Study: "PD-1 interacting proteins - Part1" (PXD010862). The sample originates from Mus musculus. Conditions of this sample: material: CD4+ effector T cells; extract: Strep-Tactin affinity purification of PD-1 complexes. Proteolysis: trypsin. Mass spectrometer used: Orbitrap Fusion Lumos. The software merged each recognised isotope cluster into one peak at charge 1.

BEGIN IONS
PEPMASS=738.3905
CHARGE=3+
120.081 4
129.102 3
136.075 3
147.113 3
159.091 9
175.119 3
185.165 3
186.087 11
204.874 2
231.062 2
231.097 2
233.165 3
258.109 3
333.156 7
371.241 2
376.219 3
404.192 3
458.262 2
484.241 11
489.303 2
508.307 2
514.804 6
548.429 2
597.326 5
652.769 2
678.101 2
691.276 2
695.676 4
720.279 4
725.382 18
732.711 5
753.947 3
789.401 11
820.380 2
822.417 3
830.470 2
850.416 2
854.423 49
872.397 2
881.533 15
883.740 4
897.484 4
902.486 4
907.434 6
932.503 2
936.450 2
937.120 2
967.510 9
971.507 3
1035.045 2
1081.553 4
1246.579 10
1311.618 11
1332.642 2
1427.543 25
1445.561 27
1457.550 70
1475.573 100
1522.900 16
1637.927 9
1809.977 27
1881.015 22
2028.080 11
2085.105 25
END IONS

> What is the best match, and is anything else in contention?
(+57.02)-AGFAGDDAPRAVFPSIVGRPR (0.85); alternatively none of these (0.15)

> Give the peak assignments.
120.081: imm(F)
175.119: y_1
186.087: b_2
333.156: b_3
404.192: b_4
514.804: y_9++
691.276: b_7
732.711: p-NH3+++
881.533: y_8
932.503: y_18-NH3++
971.507: b_19++
1332.642: b_13
1522.900: y_14
1637.927: y_15
1809.977: y_17
1881.015: y_18
2028.080: y_19
2085.105: y_20

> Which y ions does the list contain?
y1, y8, y9, y14, y15, y17, y18, y19 and y20.

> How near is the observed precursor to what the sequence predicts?
Error -0.2 ppm vs. calculated m/z 738.3907.

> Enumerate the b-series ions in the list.
b2, b3, b4, b7, b13 and b19.

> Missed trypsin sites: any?
n = 1; after R10.